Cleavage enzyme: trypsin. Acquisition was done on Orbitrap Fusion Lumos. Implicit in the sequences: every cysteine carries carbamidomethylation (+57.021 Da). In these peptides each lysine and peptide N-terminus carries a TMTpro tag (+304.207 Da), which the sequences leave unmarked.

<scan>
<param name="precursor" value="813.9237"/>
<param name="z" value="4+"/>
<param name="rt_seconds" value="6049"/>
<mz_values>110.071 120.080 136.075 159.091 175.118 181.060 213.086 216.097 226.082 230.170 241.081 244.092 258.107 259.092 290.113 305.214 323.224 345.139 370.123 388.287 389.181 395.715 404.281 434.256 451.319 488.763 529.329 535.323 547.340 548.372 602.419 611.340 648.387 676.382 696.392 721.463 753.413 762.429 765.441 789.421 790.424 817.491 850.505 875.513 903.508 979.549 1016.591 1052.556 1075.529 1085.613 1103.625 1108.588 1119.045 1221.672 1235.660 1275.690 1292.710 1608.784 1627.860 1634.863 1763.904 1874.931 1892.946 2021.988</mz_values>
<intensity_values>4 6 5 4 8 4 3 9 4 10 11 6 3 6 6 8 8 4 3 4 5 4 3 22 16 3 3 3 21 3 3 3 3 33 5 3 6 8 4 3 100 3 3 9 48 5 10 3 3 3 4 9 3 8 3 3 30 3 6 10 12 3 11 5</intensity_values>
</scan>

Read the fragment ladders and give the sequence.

Precursor at m/z 813.9237 and 4+, hence neutral mass 3251.666 Da.

Reading the y ions from the C-terminus, with water plus a proton (19.018) as the start:
y1 175.118: +156.100 = R
y3 721.463: +546.345 = a gap (could be K(+304.21) + N, in either order)
y4 850.505: +129.042 = E
y5 979.549: +129.044 = E
y6 1108.588: +129.039 = E
y7 1221.672: +113.084 = L/I
y8 1292.710: +71.038 = A
y(n) 1634.863: +342.153 = a gap that this step does not resolve
y(n) 1763.904: +129.041 = E
y(n) 1892.946: +129.042 = E
y(n) 2021.988: +129.042 = E
MH+ minus the last y ion: 1230.68 = a gap that this step does not resolve

Reading the b ions from the N-terminus, with a proton (1.007) as the start:
b1 434.256: +433.249 = E with the terminal +304.21
b2 547.340: +113.084 = L/I
b3 676.382: +129.042 = E
b4 790.424: +114.042 = N
b5 903.508: +113.084 = L/I
b6 1016.591: +113.083 = L/I
b7 1103.625: +87.034 = S

b 1103.625 plus y 2021.988 differs from the neutral mass plus two protons by 128.07 = Q

Sequence with mass gaps: ELENLLSQEEE<342.153>ALEEE<546.345>R. Read L as L or I.

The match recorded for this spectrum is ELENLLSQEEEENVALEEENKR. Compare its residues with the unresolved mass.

ENV accounts for the 342.153 gap (calc. 342.154).
NK[TMTpro] accounts for the 546.345 gap (calc. 546.345).
Total: 3251.665 Da calculated, 3251.666 Da from the precursor.

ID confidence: 99%
Peak annotations: y1 (175.118); int. SQ (216.097); int. EN-H2O (226.082); int. EE-H2O (241.081); int. EN (244.092); int. QE (258.107); int. EE (259.092); whole tag (305.214); int. SQE (345.139); b1 (434.256); b2-H2O (529.329); b2 (547.340); y7++ (611.340); a3 (648.387); b3 (676.382); y9++ (696.392); y3 (721.463); y10++ (753.413); a4 (762.429); b4 (790.424); y4 (850.505); a5 (875.513); b5 (903.508); y5 (979.549); b6 (1016.591); y15++ (1075.529); b7-H2O (1085.613); b7 (1103.625); y6 (1108.588); y16++ (1119.045); y7 (1221.672); y8-NH3 (1275.690); y8 (1292.710); y11 (1634.863); y12 (1763.904); y13-H2O (1874.931); y13 (1892.946); y14 (2021.988)